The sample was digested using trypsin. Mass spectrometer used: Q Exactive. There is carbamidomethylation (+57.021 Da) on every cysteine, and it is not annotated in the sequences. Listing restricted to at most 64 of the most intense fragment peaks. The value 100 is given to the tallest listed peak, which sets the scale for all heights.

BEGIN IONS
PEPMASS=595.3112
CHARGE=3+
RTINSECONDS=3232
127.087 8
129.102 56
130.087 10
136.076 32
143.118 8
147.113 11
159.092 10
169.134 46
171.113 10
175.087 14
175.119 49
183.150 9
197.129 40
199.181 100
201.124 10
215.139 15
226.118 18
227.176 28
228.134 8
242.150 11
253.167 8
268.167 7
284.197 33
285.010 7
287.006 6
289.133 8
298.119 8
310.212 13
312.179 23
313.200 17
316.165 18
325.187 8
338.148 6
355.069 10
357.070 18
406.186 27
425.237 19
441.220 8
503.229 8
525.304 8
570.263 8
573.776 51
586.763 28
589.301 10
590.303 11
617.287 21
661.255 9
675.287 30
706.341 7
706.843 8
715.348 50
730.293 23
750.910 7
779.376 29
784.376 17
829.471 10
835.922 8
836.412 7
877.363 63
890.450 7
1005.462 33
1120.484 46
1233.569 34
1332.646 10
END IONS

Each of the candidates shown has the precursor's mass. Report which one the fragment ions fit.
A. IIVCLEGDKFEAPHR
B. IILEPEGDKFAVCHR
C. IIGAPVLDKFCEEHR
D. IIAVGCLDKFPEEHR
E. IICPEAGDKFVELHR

C: IIGAPVLDKFCEEHR.

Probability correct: 99%
Ion assignments: [(199.181, "a2"), (877.363, "y6"), (715.348, "y11++"), (175.119, "y1"), (1120.484, "y8"), (169.134, "int PV-CO"), (197.129, "int PV"), (1233.569, "y9"), (284.197, "b3"), (1005.462, "y7"), (779.376, "y13++"), (227.176, "b2"), (312.179, "y2"), (730.293, "y5"), (617.287, "y9++"), (425.237, "int PVLD"), (226.118, "int GAP"), (310.212, "int PVL"), (242.150, "int IGA"), (171.113, "int IG"), (1332.646, "y10"), (589.301, "precursor-H2O+++"), (441.220, "y3"), (325.187, "int GAPV"), (503.229, "y7++"), (570.263, "y4"), (835.922, "y14++"), (706.843, "y11-NH3++"), (143.118, "int IG-CO"), (706.341, "y11-H2O++"), (268.167, "int APV")]